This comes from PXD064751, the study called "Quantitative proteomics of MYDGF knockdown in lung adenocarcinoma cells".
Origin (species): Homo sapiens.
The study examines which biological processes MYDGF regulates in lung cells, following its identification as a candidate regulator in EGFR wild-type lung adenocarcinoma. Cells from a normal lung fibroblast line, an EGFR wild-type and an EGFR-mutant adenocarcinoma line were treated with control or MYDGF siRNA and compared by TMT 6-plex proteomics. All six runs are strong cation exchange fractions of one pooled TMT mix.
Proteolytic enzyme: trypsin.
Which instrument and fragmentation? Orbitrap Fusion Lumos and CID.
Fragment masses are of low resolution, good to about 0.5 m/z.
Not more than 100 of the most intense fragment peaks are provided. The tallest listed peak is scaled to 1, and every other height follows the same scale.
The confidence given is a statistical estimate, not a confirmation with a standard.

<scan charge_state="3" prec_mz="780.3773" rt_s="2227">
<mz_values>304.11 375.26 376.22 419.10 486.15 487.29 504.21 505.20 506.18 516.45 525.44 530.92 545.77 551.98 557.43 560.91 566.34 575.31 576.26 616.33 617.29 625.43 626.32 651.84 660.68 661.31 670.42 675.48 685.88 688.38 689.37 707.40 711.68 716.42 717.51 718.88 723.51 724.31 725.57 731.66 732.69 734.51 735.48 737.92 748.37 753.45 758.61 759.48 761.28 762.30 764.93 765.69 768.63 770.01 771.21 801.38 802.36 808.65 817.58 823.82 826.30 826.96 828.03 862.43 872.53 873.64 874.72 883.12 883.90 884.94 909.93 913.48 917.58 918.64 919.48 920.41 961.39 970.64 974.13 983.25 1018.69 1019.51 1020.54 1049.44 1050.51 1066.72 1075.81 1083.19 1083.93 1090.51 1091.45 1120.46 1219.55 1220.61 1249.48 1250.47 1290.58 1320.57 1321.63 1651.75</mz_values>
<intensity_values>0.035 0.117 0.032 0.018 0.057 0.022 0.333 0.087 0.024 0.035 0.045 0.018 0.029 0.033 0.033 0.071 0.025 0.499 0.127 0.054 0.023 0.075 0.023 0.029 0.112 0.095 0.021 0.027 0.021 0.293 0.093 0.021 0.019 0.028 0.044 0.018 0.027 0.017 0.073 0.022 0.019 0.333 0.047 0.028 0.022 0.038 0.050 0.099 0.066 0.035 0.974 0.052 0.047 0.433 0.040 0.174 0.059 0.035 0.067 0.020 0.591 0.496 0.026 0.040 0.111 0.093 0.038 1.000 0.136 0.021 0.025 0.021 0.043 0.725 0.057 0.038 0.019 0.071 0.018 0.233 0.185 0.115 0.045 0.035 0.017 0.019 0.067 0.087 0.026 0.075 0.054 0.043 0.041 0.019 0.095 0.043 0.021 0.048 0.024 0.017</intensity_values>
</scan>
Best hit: [Acetyl]-M[Oxidation]DNSGK[TMT6plex]EAEAM[Oxidation]ALLAEAER
Confidence: confident
Chemical formula: C92[13C]4H160N25[15N]O37S2; Explained intensity: 63%; Bonds covered: 14 of 18; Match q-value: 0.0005; Observed mass: 2338.110 Da; Residues whose order the peaks leave open: M1-N3, G5-E7
Annotation:
y2 304.11
y3 375.26
y4 504.21
y5 575.31
y6 688.38
y7 801.38
y8 872.53
y10 1090.51
y10 2+ 545.77
y11 1219.55
y12 1290.58
y15 2+ 917.58
b3 419.10
b7 1049.44
b8 1120.46
b8 2+ 560.91
b9 1249.48
b9 2+ 625.43
b10 1320.57
b10 2+ 660.68
b11 2+ 734.51
b12 2+ 770.01
b13 1651.75
b13 2+ 826.30
b14 2+ 883.12
b15 2+ 918.64
b16 2+ 983.25
b17 2+ 1018.69
b18 2+ 1083.19
y6-H2O 670.42
b9-H2O 2+ 616.33
b10-H2O 2+ 651.84
y3 13C 376.22
y4 13C 505.20
y5 13C 576.26
y6 13C 689.37
y7 13C 802.36
b7 13C 1050.51
y10 13C 1091.45
y11 13C 1220.61
b9 13C 1250.47
b10 13C 1321.63